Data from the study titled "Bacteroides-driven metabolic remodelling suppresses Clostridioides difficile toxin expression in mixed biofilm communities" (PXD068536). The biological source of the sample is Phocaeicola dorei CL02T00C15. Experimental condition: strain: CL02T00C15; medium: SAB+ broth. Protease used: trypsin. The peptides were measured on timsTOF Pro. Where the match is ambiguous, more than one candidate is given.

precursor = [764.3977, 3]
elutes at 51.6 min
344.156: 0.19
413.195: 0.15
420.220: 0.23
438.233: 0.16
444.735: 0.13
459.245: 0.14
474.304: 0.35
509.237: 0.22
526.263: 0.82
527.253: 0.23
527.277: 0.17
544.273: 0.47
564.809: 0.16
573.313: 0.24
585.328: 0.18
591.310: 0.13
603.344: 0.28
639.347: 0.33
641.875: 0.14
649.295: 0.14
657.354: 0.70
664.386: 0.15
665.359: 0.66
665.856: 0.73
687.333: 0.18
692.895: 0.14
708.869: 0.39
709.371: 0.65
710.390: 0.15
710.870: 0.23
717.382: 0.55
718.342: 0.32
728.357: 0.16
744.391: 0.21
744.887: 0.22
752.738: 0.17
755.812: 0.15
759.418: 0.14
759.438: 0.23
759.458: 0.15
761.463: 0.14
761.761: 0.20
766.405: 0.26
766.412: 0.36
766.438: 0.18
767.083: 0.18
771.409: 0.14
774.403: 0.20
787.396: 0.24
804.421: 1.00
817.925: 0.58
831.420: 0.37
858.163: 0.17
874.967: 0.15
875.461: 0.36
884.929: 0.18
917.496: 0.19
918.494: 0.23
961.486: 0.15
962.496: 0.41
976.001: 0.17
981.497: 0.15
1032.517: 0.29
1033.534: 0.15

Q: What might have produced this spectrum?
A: GSAQSIIFASPSIDISNEVLSR, 99%

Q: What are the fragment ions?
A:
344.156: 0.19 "b4"
413.195: 0.15 "none"
420.220: 0.23 "none"
438.233: 0.16 "none"
444.735: 0.13 "none"
459.245: 0.14 "none"
474.304: 0.35 "y4"
509.237: 0.22 "none"
526.263: 0.82 "b6-H2O"
527.253: 0.23 "b6-NH3"
527.277: 0.17 "none"
544.273: 0.47 "b6"
564.809: 0.16 "y10-NH3^2"
573.313: 0.24 "y10^2"
585.328: 0.18 "y5-H2O"
591.310: 0.13 "none"
603.344: 0.28 "y5"
639.347: 0.33 "b7-H2O"
641.875: 0.14 "none"
649.295: 0.14 "none"
657.354: 0.70 "b7"
664.386: 0.15 "none"
665.359: 0.66 "y12^2"
665.856: 0.73 "y12^2 isotope"
687.333: 0.18 "none"
692.895: 0.14 "none"
708.869: 0.39 "y13^2"
709.371: 0.65 "y13^2 isotope"
710.390: 0.15 "none"
710.870: 0.23 "none"
717.382: 0.55 "y6"
718.342: 0.32 "none"
728.357: 0.16 "none"
744.391: 0.21 "y14^2"
744.887: 0.22 "y14^2 isotope"
752.738: 0.17 "none"
755.812: 0.15 "none"
759.418: 0.14 "none"
759.438: 0.23 "none"
759.458: 0.15 "none"
761.463: 0.14 "none"
761.761: 0.20 "none"
766.405: 0.26 "none"
766.412: 0.36 "none"
766.438: 0.18 "none"
767.083: 0.18 "none"
771.409: 0.14 "none"
774.403: 0.20 "none"
787.396: 0.24 "b8-NH3"
804.421: 1.00 "b8"
817.925: 0.58 "y15^2"
831.420: 0.37 "none"
858.163: 0.17 "none"
874.967: 0.15 "none"
875.461: 0.36 "b9"
884.929: 0.18 "none"
917.496: 0.19 "y8"
918.494: 0.23 "y8 isotope"
961.486: 0.15 "none"
962.496: 0.41 "b10"
976.001: 0.17 "none"
981.497: 0.15 "none"
1032.517: 0.29 "y9"
1033.534: 0.15 "none"

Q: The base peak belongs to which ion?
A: For m/z 804.421, the assignment is b8: the first 8 residues (GSAQSIIF), charge 1+.

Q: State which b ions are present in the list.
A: b4, b6, b7, b8, b9 and b10.

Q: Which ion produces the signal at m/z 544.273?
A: The m/z 544.273 peak is b6, meaning the first 6 residues (GSAQSI), charge 1+.